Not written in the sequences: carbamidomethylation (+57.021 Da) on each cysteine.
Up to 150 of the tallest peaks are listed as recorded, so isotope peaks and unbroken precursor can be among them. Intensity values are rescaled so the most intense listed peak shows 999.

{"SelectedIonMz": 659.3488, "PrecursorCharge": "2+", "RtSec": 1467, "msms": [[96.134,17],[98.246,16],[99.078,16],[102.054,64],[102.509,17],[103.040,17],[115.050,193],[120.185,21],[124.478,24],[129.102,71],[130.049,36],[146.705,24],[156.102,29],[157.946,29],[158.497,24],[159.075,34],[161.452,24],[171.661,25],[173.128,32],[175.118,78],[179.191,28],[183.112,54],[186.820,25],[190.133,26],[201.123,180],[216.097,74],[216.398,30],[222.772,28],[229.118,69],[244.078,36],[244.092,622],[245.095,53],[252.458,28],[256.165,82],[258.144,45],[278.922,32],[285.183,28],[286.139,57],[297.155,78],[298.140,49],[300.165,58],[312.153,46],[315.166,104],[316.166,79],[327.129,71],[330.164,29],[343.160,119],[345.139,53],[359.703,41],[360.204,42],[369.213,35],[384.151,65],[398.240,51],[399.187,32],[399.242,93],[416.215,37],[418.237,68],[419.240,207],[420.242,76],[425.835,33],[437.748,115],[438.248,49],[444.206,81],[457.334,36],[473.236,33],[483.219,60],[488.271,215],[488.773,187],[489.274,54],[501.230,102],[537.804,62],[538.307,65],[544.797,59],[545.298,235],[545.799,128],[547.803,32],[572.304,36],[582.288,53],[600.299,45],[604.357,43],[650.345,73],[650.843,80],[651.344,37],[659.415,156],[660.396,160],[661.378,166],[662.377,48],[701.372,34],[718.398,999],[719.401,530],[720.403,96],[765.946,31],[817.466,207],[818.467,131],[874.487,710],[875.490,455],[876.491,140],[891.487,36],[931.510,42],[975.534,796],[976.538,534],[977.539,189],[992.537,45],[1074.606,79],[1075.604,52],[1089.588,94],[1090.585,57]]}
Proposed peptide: GGEVTGVGGGKPFR
Match probability: 0.99
Precursor mass error: -0.5 ppm
Cleavages seen: 10 of 13
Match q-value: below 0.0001
Observed mass: 1316.683 Da
Order not shown by the fragments: G10-K11, P12-F13
Interpreted peaks:
ion	m/z
immonium E	102.054
b2	115.050
internal TG	159.075
internal VT-CO	173.128
y1	175.118
internal VT-H2O	183.112
internal VT	201.123
a3	216.097
internal EV	229.118
b3	244.092
b3 isotope	245.095
internal VTG	258.144
internal GEV	286.139
internal GGGK	300.165
internal EVT-H2O	312.153
a4	315.166
internal EVT	330.164
b4	343.160
y7(2+)	359.703
a5	416.215
y3	419.240
y3 isotope	420.242
y9(2+)	437.748
y9(2+) isotope	438.248
b5	444.206
a6	473.236
b6-H2O	483.219
y10(2+)	488.271
y10(2+) isotope	488.773
y10(2+) 2nd isotope	489.274
b6	501.230
y11(2+)	537.804
y11(2+) isotope	538.307
a7	572.304
b7-H2O	582.288
b7	600.299
y5	604.357
precursor-H2O(2+)	650.345
precursor-NH3(2+)	650.843
precursor-NH3(2+) isotope	651.344
y6	661.378
y6 isotope	662.377
y7-NH3	701.372
y7	718.398
y7 isotope	719.401
y7 2nd isotope	720.403
y8	817.466
y8 isotope	818.467
y9	874.487
y9 isotope	875.490
y9 2nd isotope	876.491
y10	975.534
y10 isotope	976.538
y10 2nd isotope	977.539
y11	1074.606
y11 isotope	1075.604

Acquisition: Taxon: Prevotella intermedia ATCC 25611 = DSM 20706. Sample details: strain: ATCC 25611; medium: brain-heart infusion and tryptic soy broth with hemin, vitamin K and cysteine; time: 24 h growth. enzyme=trypsin. Instrument: Orbitrap Fusion Lumos.